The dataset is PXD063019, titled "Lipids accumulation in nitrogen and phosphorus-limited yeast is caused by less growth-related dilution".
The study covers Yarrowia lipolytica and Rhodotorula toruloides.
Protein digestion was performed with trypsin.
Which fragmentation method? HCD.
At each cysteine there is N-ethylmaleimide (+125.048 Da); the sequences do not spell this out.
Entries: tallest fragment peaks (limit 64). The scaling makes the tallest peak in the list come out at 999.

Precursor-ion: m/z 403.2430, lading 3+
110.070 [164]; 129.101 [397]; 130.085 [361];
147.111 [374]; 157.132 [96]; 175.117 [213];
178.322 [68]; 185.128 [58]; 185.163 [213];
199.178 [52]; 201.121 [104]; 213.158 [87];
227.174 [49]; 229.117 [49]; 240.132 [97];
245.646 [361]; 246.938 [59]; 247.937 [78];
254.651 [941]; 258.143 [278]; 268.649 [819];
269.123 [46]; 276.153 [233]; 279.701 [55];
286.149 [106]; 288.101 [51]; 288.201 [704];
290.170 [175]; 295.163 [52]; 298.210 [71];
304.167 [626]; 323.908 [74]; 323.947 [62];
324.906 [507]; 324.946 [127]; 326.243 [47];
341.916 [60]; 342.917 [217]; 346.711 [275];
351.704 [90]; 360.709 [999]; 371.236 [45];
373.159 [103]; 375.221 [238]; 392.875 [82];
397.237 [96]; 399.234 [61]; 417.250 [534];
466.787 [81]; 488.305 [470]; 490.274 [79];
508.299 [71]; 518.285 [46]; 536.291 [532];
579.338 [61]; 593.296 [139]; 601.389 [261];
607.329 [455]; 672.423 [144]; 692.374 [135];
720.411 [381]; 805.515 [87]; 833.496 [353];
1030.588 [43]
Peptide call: ERLHALLVEK 99%
PTMs: none
Elemental formula: C54H94N16O15
Calculated mass: 1206.7085 Da
Precursor mass error: -1.1 ppm
Explained intensity: 65%
Interpreted peaks:
m/z 147.111: y(1)
m/z 276.153: y(2)
m/z 375.221: y(3)
m/z 488.305: y(4)
m/z 601.389: y(5)
m/z 672.423: y(6)
m/z 286.149: b(2)
m/z 399.234: b(3)
m/z 536.291: b(4)
m/z 268.649: b(4)^2
m/z 607.329: b(5)
m/z 304.167: b(5)^2
m/z 720.411: b(6)
m/z 360.709: b(6)^2
m/z 833.496: b(7)
m/z 417.250: b(7)^2
m/z 466.787: b(8)^2
m/z 129.101: y(1)-H2O
m/z 130.085: y(1)-NH3
m/z 258.143: y(2)-H2O
m/z 269.123: b(2)-NH3
m/z 518.285: b(4)-H2O
m/z 295.163: b(5)-H2O^2
m/z 351.704: b(6)-H2O^2
m/z 371.236: a(3)
m/z 508.299: a(4)
m/z 397.237: p-H2O^3
m/z 157.132: int AL-CO
m/z 185.128: int AL
m/z 185.163: int LV-CO
m/z 199.178: int LL-CO
m/z 201.121: int VE-CO
m/z 213.158: int LV
m/z 227.174: int LL
m/z 229.117: int VE
m/z 298.210: int ALL
m/z 326.243: int LLV
m/z 110.070: imm. H